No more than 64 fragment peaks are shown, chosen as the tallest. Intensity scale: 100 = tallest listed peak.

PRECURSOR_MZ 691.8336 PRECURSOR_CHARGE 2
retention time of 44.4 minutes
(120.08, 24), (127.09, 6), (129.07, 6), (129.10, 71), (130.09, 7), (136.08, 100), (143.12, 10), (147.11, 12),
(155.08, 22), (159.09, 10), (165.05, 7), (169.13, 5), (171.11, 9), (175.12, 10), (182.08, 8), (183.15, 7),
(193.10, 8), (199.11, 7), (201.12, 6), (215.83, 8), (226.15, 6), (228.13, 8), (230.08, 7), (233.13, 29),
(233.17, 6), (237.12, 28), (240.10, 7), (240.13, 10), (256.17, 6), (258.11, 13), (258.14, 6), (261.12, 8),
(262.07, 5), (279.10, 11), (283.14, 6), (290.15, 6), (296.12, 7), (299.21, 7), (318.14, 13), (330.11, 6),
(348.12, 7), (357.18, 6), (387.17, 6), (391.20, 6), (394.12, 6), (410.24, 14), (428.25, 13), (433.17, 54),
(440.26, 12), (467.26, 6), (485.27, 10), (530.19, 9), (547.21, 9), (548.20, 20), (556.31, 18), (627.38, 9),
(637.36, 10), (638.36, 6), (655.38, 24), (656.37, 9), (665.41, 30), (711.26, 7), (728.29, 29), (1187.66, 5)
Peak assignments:
m/z 136.08: imm Y
m/z 143.12: a2
m/z 171.11: b2
m/z 182.08: y1
m/z 279.10: y2-NH3
m/z 296.12: y2
m/z 299.21: b3
m/z 318.14: internal PGY
m/z 357.18: internal EQV
m/z 394.12: y3-NH3
m/z 410.24: b4-H2O
m/z 428.25: b4
m/z 433.17: internal PGYD
m/z 485.27: internal KEQV
m/z 547.21: internal PGYDN
m/z 556.31: b5
m/z 627.38: a6
m/z 637.36: b6-H2O
m/z 638.36: b6-NH3
m/z 655.38: b6
m/z 711.26: y6-NH3
m/z 728.29: y6
Peptide call: GLKEQVPGYDNY
Conf.: secure, 99%
Backbone bonds with an ion: 7 of 11
Neutral mass: 1381.653 Da
Order taken from the database: G1-L2, P7-D10

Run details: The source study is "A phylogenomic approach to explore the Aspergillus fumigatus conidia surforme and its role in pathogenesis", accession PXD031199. The sample: material: conidial surface peptides (trypsin shaving); medium: potato dextrose agar. Peptides were generated by digestion with trypsin. The mass spectrometer was Q Exactive HF.